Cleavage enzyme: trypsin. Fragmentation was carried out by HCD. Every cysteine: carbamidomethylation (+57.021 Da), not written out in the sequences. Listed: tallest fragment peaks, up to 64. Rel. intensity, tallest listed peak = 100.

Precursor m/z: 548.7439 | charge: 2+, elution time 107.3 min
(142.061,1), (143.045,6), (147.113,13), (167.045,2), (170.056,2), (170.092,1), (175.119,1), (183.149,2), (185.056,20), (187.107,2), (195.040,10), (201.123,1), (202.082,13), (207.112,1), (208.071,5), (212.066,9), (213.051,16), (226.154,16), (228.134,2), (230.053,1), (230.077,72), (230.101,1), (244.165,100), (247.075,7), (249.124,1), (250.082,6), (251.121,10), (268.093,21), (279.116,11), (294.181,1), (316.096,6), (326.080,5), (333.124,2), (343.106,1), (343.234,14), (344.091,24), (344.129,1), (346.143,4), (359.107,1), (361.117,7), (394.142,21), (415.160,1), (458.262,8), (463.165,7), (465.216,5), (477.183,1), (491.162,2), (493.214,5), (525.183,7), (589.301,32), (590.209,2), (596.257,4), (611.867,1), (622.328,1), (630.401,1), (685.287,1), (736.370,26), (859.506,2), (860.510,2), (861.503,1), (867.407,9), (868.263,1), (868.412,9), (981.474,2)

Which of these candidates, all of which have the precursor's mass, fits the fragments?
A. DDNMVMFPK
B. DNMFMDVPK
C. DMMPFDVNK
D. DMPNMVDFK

B
Matches (b and y ions) = 2 for A, 9 for B, 3 for C and 4 for D.

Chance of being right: 99%
Fragment assignments:
147.113 y1
202.082 a2
212.066 b2-H2O
213.051 b2-NH3
226.154 y2-H2O
230.077 b2
244.165 y2
247.075 int MD
251.121 int MF-CO
279.116 int MF
333.124 a3
343.106 b3-H2O
343.234 y3
344.091 b3-NH3
346.143 int MDV
361.117 b3
394.142 int FMD
458.262 y4
491.162 b4-NH3
493.214 int FMDV
525.183 int MFMD
589.301 y5
736.370 y6
867.407 y7
868.412 y7 isotope